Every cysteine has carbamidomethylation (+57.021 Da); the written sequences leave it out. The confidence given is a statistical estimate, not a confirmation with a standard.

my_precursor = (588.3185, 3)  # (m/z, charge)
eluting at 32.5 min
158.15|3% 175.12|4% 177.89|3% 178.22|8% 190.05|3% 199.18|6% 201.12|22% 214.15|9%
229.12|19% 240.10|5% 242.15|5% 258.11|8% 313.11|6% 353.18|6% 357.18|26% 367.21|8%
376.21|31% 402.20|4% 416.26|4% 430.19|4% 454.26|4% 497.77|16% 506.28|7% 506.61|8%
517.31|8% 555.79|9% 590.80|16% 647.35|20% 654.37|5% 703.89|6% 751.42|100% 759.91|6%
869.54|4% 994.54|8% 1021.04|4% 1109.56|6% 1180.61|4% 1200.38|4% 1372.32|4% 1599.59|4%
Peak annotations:
175.12: y1 +R
416.26: y3 +IQ
517.31: y4 +T
654.37: y5 +H
751.42: y6 +P
376.21: y6(2+)
454.26: y8(2+) +GV
994.54: y9 +S
497.77: y9(2+)
1109.56: y10 +D
1180.61: y11 +A
590.80: y11(2+)
647.35: y12(2+) +L
703.89: y13(2+) +L
229.12: b2 +VE
357.18: b3 +Q
367.21: y6-H2O(2+)
201.12: a2
214.15: internal-QL-CO
240.10: internal-EQ-H2O
242.15: internal-QL
258.11: internal-EQ
Top candidate: VEQLLADSGVPHTIQR, probability 99%
PTMs: none | Chemical formula: C76H127N23O25 | Error: -2.1 ppm | Cleavages seen: 12 of 15 | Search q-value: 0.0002

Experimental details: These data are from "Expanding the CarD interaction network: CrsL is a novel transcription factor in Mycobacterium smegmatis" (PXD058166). Species of origin: Mycolicibacterium smegmatis. Sample details: material: cells; genotype: wild type (untagged); time: stationary phase (24 h); medium: Middlebrook 7H9 with 0.2% glycerol and 0.05% Tween 80; extract: anti-FLAG immunoprecipitation eluate. The digesting enzyme was trypsin. Measured on Orbitrap Fusion Lumos (HCD).